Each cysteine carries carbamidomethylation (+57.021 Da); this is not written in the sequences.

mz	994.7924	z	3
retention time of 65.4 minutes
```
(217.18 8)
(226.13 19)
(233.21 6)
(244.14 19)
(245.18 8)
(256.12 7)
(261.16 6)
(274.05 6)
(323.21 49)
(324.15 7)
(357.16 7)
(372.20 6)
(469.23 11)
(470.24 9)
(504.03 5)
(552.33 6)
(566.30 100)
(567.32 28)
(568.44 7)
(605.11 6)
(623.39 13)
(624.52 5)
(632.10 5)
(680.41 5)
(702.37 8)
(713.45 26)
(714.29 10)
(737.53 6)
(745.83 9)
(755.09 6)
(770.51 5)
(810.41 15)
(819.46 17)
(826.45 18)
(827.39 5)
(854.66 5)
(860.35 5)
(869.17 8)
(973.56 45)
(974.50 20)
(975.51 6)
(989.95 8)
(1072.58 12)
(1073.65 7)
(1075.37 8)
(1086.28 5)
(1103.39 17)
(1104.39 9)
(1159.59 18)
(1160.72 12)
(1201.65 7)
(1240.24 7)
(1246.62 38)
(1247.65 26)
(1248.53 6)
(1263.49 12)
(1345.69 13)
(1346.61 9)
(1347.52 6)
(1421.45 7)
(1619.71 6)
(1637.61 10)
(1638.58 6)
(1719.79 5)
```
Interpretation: no peptide assigned
Observed mass: 2981.355 Da

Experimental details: The biological source of the sample is Plasmodium berghei ANKA. Experimental condition: strain: ANKA; material: purified gametocytes; extract: co-immunoprecipitation, on-bead trypsin digest. The protease here was trypsin. Spectra were acquired on Orbitrap Fusion Lumos. Low-resolution MS/MS; allow 0.5 m/z on fragment masses.